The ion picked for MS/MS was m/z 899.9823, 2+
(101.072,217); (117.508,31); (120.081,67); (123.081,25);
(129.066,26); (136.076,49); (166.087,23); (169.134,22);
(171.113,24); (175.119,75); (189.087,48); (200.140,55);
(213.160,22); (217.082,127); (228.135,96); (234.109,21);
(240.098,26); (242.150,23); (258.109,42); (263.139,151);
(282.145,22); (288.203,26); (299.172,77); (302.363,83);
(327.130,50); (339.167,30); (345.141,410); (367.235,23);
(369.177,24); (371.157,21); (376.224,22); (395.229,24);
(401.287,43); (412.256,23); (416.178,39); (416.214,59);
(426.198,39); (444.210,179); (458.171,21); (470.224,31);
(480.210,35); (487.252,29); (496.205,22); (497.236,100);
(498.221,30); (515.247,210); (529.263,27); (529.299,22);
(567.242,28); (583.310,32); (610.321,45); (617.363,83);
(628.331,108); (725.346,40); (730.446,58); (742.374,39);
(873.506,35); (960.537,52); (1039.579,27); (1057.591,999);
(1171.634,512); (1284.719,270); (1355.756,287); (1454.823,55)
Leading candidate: SEQVALNPSE[Methyl]ISELIR (fairly confident)
Formula: C77H131N21O28 | Theoretical neutral mass: 1797.9472 Da | Error: +1.6 ppm | Explained intensity: 83% | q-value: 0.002 | Source protein: ATP synthase subunit alpha 2 (atpA2, Q5ZR99) | Species: Legionella pneumophila | Measured neutral mass: 1797.950 Da
Fragment annotation: 175.119: y1 | 288.203: y2 | 401.287: y3 | 617.363: y5 | 730.446: y6 | 873.506: y7 | 960.537: y8 | 1057.591: y9 | 529.299: y9++ | 1171.634: y10 | 1284.719: y11 | 1355.756: y12 | 1454.823: y13 | 217.082: b2 | 345.141: b3 | 444.210: b4 | 515.247: b5 | 628.331: b6 | 742.374: b7 | 1039.579: y9-H2O | 327.130: b3-H2O | 426.198: b4-H2O | 497.236: b5-H2O | 498.221: b5-NH3 | 610.321: b6-H2O | 725.346: b7-NH3 | 189.087: a2 | 416.214: a4 | 487.252: a5 | 171.113: VA internal | 200.140: QV-CO internal | 228.135: QV internal | 240.098: EQ-H2O internal | 258.109: EQ internal | 299.172: QVA internal | 412.256: QVAL internal | 101.072: immonium Q

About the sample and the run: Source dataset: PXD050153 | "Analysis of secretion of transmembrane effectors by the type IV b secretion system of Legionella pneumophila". The sample derives from Legionella pneumophila. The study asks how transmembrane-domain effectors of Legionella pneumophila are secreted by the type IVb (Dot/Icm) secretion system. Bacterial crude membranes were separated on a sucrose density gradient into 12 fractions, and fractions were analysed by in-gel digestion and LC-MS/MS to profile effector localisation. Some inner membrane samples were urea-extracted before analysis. Cleaved with trypsin. Fragment spectra were generated by HCD and measured on Q Exactive.